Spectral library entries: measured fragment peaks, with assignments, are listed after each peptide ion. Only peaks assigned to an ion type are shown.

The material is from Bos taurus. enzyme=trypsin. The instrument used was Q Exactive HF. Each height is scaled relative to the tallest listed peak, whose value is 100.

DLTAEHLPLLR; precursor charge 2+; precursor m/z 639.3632
{102.056, 11} = immonium E
{110.071, 59} = immonium H
{173.093, 10} = int(TA)
{175.118, 43} = y1
{197.130, 15} = int(LT-18)
{201.123, 82} = a2
{215.139, 13} = int(LT)
{229.118, 80} = b2
{251.149, 18} = int(HL)
{312.156, 24} = b3-18
{330.165, 17} = b3
{374.741, 16} = y6^2
{383.194, 23} = b4-18
{439.266, 17} = y7^2
{474.780, 19} = y8^2
{498.341, 100} = y4
{525.314, 49} = y9^2
{611.422, 36} = y5
{630.360, 12} = prec-18^2
{667.300, 24} = b6
{748.481, 61} = y6
{780.390, 19} = b7
{877.517, 34} = y7
{948.556, 35} = y8
{1049.603, 26} = y9
How sure: 99%

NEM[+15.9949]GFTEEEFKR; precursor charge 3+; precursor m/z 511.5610
{120.081, 100} = immonium F
{158.092, 10} = y1-17
{175.119, 74} = y1
{177.102, 24} = int(GF-28)
{205.063, 16} = int(M[+15.9949]G)
{205.097, 16} = int(GF)
{216.098, 34} = a2
{225.644, 15} = y3^2
{226.081, 20} = b2-18
{244.092, 23} = b2
{303.214, 22} = y2
{345.681, 22} = y5-18^2
{352.134, 15} = int(M[+15.9949]GF)
{354.686, 10} = y5^2
{450.281, 31} = y3
{469.733, 50} = y7^2
{473.544, 10} = y11^3
{534.259, 10} = y8-18^2
{543.260, 20} = y8^2
{562.767, 10} = y9-18^2
{571.775, 42} = y9^2
{572.279, 47} = y9^2 iso1
{579.320, 28} = y4
{690.350, 13} = y5-18
{708.367, 46} = y5
{837.410, 40} = y6
{938.454, 64} = y7
{1085.518, 14} = y8
How sure: 99%

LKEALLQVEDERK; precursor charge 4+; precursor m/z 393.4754
{129.102, 85} = y1-18
{130.086, 30} = y1-17
{147.113, 79} = y1
{303.213, 20} = y2
{338.670, 15} = y5^2
{357.176, 17} = int(QVE)
{388.201, 39} = y6^2
{432.255, 34} = y3
{442.265, 20} = b4
{443.223, 54} = y7-18^2
{443.719, 100} = y7-17^2
{452.231, 19} = y7^2
{547.284, 30} = y4
{555.352, 40} = b5
{676.325, 47} = y5
{775.389, 22} = y6
How sure: 99%

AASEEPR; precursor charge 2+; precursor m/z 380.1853
{60.045, 13} = immonium S
{70.066, 14} = immonium P
{84.045, 7} = immonium E-18
{102.055, 7} = immonium E
{112.087, 3} = immonium R-17
{115.087, 100} = a2
{131.082, 5} = int(AS-28)
{141.065, 2} = int(AS-18)
{143.081, 73} = b2
{159.076, 6} = int(AS)
{175.119, 12} = y1
{189.087, 9} = int(SE-28)
{199.071, 4} = int(SE-18)
{212.103, 4} = b3-18
{217.082, 16} = int(SE)
{230.113, 4} = b3
{255.146, 7} = y2-17
{272.172, 67} = y2
{300.145, 7} = y5-18^2
{309.147, 8} = y5^2
{335.661, 12} = y6-18^2
{341.145, 3} = b4-18
{371.182, 7} = prec-18^2
{383.201, 5} = y3-18
{401.214, 26} = y3
{512.251, 2} = y4-18
{530.257, 19} = y4
{617.288, 66} = y5
{688.321, 7} = y6
How sure: 99%

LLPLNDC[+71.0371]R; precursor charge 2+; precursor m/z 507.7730
{86.097, 77} = immonium L/I
{88.039, 5} = immonium D
{175.118, 10} = y1
{183.149, 66} = int(LP-28)
{199.180, 67} = a2
{211.145, 27} = int(LP)
{227.174, 16} = b2
{349.163, 43} = y2
{394.689, 100} = y6^2
{440.213, 14} = int(PLND)
{578.235, 48} = y4
{691.318, 26} = y5
{788.370, 52} = y6
How sure: 99%

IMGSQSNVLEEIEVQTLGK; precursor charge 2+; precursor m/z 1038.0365
{204.135, 23} = y2
{217.137, 26} = a2
{245.131, 20} = b2
{342.203, 35} = int(VLE)
{418.265, 31} = y4
{546.321, 42} = y5
{645.386, 15} = y6
{774.437, 31} = y7
{799.381, 17} = b8-18
{800.369, 23} = b8-17
{1016.567, 27} = y9
{1145.609, 65} = y10
{1258.698, 100} = y11
{1471.774, 26} = y13
{1558.820, 33} = y14
How sure: 99%